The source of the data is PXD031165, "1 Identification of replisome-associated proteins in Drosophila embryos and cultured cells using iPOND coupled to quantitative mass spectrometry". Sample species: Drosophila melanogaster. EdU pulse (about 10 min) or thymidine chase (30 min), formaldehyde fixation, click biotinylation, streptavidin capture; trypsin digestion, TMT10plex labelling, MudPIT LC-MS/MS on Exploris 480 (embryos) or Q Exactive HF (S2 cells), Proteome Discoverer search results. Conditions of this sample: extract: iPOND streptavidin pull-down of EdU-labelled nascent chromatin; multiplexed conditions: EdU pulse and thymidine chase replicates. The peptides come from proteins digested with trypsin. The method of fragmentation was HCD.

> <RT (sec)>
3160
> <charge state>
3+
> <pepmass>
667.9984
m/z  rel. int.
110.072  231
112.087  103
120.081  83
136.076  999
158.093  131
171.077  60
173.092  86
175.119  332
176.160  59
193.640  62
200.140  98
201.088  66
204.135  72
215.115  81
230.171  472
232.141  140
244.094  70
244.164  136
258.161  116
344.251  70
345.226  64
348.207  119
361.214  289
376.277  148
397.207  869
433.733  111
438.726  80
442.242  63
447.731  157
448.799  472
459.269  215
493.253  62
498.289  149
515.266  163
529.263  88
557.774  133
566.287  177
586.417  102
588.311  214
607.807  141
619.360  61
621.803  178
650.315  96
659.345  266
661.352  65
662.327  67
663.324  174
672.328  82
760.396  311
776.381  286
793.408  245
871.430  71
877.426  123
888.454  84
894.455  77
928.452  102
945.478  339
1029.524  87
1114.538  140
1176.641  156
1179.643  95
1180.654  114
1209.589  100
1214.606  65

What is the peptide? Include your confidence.
(+229.16)-REYDTYGQTAENIGR, probability 0.99

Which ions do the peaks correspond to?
{"R-NH3 immonium": 112.087, "Y immonium": 136.076, "y(1)-NH3": 158.093, "TA internal": 173.092, "y(1)": 175.119, "b(1)^2": 193.640, "AE internal": 201.088, "y(2)-NH3": 215.115, "cleaved tag": 230.171, "y(2)": 232.141, "EN internal": 244.094, "b(2)^2": 258.161, "y(3)": 345.226, "b(4)^2": 397.207, "b(5)-H2O^2": 438.726, "y(4)-NH3": 442.242, "b(5)^2": 447.731, "y(4)": 459.269, "b(2)-NH3": 498.289, "b(6)^2": 529.263, "b(7)^2": 557.774, "y(5)": 588.311, "b(8)^2": 621.803, "y(6)": 659.345, "b(3)-NH3": 661.352, "prec-NH3^3": 662.327, "b(9)-H2O^2": 663.324, "b(9)^2": 672.328, "y(7)": 760.396, "b(4)-NH3": 776.381, "b(4)": 793.408, "y(8)-NH3": 871.430, "b(5)-NH3": 877.426, "y(8)": 888.454, "b(5)": 894.455, "y(9)-NH3": 928.452, "y(9)": 945.478, "b(7)": 1114.538, "y(11)": 1209.589}

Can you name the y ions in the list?
y1, y2, y3, y4, y5, y6, y7, y8, y9 and y11.